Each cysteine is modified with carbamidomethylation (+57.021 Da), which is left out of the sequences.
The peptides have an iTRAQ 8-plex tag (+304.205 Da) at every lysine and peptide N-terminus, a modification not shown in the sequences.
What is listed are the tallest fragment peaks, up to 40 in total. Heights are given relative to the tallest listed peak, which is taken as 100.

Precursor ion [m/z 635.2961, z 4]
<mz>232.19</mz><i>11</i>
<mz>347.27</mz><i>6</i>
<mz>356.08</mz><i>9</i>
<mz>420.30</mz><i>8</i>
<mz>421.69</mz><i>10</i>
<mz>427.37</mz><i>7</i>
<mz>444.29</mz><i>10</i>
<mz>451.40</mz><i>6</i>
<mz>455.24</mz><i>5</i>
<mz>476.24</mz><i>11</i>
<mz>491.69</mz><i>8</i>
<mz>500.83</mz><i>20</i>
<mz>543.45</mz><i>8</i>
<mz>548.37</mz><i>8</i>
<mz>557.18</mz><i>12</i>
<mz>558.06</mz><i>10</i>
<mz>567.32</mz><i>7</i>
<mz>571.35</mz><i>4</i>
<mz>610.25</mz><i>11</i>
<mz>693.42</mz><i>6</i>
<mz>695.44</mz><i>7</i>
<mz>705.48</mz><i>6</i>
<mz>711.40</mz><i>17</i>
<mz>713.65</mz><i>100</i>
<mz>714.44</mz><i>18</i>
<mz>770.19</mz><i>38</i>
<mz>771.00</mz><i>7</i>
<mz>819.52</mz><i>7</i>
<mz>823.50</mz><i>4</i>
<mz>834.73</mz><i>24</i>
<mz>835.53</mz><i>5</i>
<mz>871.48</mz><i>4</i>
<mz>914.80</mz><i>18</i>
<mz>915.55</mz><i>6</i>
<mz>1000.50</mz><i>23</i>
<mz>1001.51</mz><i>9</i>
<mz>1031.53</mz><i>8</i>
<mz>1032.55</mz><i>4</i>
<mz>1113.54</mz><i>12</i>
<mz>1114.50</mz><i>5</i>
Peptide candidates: {"DM[Oxidation]GSCEIYPQTIQHNPN[Deamidated]GR": 0.95}
Chemical formula: C98[13C]7H164N31[15N]O37S2; Error: -1.1 ppm; Share of listed intensity explained: 73%; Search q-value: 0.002; Protein: Coatomer subunit beta' (Copb2, O35142); Order not fixed by the main ion series: G3-S4, P9-I12, H14-N15, G18-R19
Explained peaks: 232.19: y2, 347.27: y3, 420.30: b1, 421.69: y11^3, 444.29: y4, 476.24: y12^3, 500.83: b6^2, 567.32: b2, 610.25: y15^3, 693.42: b4-H2O, 695.44: y6, 711.40: b4, 713.65: y12^2, 770.19: y13^2, 823.50: y7, 834.73: y14^2, 871.48: b5, 914.80: y15^2, 1000.50: b6, 1001.51: b6 isotope, 1113.54: b7, 1114.50: b7 isotope

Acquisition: The sample material stems from Rattus rattus. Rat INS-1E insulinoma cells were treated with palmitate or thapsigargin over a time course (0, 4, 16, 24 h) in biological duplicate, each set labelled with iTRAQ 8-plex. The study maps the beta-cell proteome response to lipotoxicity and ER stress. Sample conditions: material: INS-1E insulinoma cells; strain: INS-1E. Proteins were subjected to digestion with trypsin. Recorded with CID fragmentation (instrument: LTQ Orbitrap Velos). Fragments were measured at unit resolution, so match them within 0.5 m/z.